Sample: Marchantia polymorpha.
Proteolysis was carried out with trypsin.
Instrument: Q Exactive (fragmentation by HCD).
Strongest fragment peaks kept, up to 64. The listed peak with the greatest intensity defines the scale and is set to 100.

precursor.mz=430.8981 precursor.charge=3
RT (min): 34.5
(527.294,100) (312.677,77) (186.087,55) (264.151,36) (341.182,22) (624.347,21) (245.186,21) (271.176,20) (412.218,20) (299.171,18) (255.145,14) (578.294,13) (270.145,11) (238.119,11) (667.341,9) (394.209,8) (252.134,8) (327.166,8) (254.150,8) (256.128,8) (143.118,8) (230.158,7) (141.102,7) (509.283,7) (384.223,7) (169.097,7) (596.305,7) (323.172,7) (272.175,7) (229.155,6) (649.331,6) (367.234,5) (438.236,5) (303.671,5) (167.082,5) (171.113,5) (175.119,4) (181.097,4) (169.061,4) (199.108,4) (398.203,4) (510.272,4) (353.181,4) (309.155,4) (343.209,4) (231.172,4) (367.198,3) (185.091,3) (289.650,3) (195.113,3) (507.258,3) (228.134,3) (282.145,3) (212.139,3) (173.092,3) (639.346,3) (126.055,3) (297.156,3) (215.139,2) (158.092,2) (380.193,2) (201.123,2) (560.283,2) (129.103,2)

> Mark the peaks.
[(175.119, "y1"), (272.175, "y2"), (343.209, "y3"), (527.294, "y5"), (264.151, "y5^2+"), (624.347, "y6"), (312.677, "y6^2+"), (169.097, "b2"), (270.145, "b3"), (341.182, "b4"), (412.218, "b5"), (596.305, "b7"), (667.341, "b8"), (158.092, "y1-NH3"), (255.145, "y2-NH3"), (509.283, "y5-H2O"), (510.272, "y5-NH3"), (303.671, "y6-H2O^2+"), (252.134, "b3-H2O"), (323.172, "b4-H2O"), (394.209, "b5-H2O"), (578.294, "b7-H2O"), (649.331, "b8-H2O"), (141.102, "a2"), (384.223, "a5"), (639.346, "a8"), (167.082, "internal-PS-H2O"), (171.113, "internal-PT-CO"), (173.092, "internal-TA"), (181.097, "internal-PT-H2O"), (185.091, "internal-PS"), (195.113, "internal-PP"), (199.108, "internal-PT"), (238.119, "internal-APS-H2O"), (256.128, "internal-APS"), (282.145, "internal-PPS"), (327.166, "internal-AAPS"), (353.181, "internal-PSAP"), (438.236, "internal-PTAAP")]

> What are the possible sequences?
APTAAPSAPPSAPR (99%)